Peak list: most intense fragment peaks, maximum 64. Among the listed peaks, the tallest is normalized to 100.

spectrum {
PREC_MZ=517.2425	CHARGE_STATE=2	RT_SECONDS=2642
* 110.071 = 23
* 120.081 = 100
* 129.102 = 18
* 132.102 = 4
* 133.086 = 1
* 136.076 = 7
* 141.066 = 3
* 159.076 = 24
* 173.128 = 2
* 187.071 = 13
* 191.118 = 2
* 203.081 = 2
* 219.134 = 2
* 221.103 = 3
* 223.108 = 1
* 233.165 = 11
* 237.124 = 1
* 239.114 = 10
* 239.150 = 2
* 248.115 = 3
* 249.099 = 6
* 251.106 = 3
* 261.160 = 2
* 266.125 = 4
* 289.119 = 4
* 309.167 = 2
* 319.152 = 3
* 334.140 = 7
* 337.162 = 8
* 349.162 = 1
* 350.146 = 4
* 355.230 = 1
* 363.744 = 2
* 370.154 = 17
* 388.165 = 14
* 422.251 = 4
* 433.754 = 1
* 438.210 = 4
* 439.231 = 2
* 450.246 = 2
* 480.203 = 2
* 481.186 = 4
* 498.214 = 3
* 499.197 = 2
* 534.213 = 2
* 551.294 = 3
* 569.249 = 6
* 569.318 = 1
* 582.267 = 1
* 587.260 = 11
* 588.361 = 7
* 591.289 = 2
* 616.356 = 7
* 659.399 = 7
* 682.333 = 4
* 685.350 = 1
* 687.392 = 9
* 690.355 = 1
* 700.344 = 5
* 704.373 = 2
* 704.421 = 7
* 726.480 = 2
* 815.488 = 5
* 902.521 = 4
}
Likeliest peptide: DAFLAQHTM
Certainty: confident
Other contenders: n/a
Calculated mass: 1032.4699 Da | Precursor mass error: +0.6 ppm | Bonds covered: 5 of 8
Fragment matches: imm(H) at 110.071, imm(F) at 120.081, a2 at 159.076, b2 at 187.071, internal HT-H2O at 221.103, internal FL-CO at 233.165, internal HT at 239.114, y2 at 251.106, internal FL at 261.160, internal QH at 266.125, b3 at 334.140, internal AQH at 337.162, y3-H2O at 370.154, y3 at 388.165, internal AQHT at 438.210, internal LAQH at 450.246, y4-H2O at 498.214, y4-NH3 at 499.197, y5-H2O at 569.249, y5 at 587.260, y6-H2O at 682.333, y6 at 700.344

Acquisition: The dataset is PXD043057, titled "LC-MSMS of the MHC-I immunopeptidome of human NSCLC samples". Sample: Homo sapiens. No digest: the peptides were measured without adding a protease. MS/MS acquired on orbitrap.